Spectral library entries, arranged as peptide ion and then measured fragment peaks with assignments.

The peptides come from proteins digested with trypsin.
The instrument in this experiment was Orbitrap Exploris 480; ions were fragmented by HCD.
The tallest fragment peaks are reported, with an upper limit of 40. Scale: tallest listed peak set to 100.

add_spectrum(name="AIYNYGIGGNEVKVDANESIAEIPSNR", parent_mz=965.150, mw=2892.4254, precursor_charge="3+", peaks=[(120.080,15),(129.101,37),(136.075,85,"imm Y"),(147.112,11),(157.133,48,"a2"),(185.127,29,"b2"),(199.179,16),(227.174,14),(250.117,11,"internal YN-CO"),(278.112,38,"internal YN"),(303.168,12),(462.233,12,"b4"),(473.244,100,"y4"),(586.328,38,"y5"),(625.291,14,"b5"),(705.355,15),(715.370,23,"y6"),(786.405,60,"y7"),(899.496,16,"y8"),(900.488,14),(947.467,16),(948.458,15),(986.520,32,"y9"),(1050.020,25,"y20 2+"),(1115.566,11,"y10"),(1126.560,10,"y22-NH3 2+"),(1135.075,34,"y22 2+"),(1216.595,13,"y23 2+"),(1229.608,12,"y11"),(1273.616,11,"y24 2+"),(1274.140,13),(1274.616,12),(1300.652,17,"y12"),(1301.639,13),(1355.650,15),(1415.670,27,"y13"),(1514.725,22,"y14"),(1515.750,17),(1642.835,15,"y15"),(1643.818,13)])
Confidence in the match: confident